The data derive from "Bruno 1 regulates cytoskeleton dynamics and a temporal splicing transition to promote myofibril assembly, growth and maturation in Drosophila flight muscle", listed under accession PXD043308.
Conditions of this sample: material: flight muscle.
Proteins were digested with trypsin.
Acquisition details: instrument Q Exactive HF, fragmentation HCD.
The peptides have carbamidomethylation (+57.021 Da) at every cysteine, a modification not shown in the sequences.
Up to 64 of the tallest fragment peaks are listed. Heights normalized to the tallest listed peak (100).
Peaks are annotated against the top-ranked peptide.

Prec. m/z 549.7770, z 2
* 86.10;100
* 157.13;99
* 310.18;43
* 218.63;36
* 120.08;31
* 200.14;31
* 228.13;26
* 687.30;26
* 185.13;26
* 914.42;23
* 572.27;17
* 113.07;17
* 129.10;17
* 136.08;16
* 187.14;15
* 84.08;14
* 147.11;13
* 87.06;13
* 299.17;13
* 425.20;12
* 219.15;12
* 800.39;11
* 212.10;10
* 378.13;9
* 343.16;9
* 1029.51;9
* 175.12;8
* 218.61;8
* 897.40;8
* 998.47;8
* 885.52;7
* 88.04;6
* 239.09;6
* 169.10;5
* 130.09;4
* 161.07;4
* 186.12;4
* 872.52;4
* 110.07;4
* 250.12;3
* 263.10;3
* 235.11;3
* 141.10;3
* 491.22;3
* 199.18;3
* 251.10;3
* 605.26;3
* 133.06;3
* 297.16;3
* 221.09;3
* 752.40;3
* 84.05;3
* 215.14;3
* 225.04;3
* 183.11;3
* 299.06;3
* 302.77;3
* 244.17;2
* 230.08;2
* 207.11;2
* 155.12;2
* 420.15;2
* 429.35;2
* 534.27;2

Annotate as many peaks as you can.
- 147.11: y1
- 310.18: y2
- 425.20: y3
- 572.27: y4
- 687.30: y5
- 800.39: y6
- 914.42: y7
- 185.13: b2
- 299.17: b3
- 129.10: y1-H2O
- 130.09: y1-NH3
- 897.40: y7-NH3
- 157.13: a2
- 200.14: int(LN-CO)
- 228.13: int(LN)
- 235.11: int(DF-CO)
- 263.10: int(DF)
- 343.16: int(NLD)
- 378.13: int(DFD)
- 491.22: int(LDFD)
- 84.08: imm. K-NH3
- 86.10: imm. L/I
- 87.06: imm. N
- 88.04: imm. D
- 120.08: imm. F
- 136.08: imm. Y

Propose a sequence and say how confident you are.
ALNLDFDYK, 99%

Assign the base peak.
The signal at m/z 86.10 corresponds to imm. L/I, namely the immonium ion of leucine or isoleucine.

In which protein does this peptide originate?
FI01423p (GstE3, A1ZB68), residues 24 to 32.

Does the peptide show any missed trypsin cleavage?
No missed cleavages.